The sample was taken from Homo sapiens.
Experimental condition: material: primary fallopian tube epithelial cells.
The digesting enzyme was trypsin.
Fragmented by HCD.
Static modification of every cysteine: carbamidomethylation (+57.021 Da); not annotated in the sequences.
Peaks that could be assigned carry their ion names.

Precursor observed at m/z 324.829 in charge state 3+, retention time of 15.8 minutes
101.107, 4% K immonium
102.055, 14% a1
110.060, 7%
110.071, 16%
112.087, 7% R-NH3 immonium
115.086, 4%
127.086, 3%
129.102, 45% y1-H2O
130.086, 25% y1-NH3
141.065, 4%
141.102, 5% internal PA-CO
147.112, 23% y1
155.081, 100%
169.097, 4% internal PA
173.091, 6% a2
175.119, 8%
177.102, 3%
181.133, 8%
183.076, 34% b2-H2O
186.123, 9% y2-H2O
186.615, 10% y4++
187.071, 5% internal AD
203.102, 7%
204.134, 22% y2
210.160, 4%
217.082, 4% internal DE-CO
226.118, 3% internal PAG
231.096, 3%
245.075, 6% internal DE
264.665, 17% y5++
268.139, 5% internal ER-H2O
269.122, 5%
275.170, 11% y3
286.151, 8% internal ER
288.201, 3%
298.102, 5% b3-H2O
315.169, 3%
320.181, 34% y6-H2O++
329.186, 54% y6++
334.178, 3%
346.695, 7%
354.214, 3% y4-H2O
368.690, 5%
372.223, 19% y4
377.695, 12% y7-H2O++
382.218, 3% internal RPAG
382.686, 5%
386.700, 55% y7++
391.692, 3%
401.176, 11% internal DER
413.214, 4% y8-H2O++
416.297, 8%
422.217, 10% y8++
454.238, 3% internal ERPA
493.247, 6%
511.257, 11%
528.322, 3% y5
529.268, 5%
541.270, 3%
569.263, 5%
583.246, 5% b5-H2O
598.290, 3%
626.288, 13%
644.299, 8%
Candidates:
1) EADERPAGK (near certain, 99%)
Formula: C39H65N13O16; Matched intensity: 65%; Backbone bonds with an ion: 8 of 8; Protein match: Myoferlin (MYOF, Q9NZM1); Species: Homo sapiens; Measured neutral mass: 971.465 Da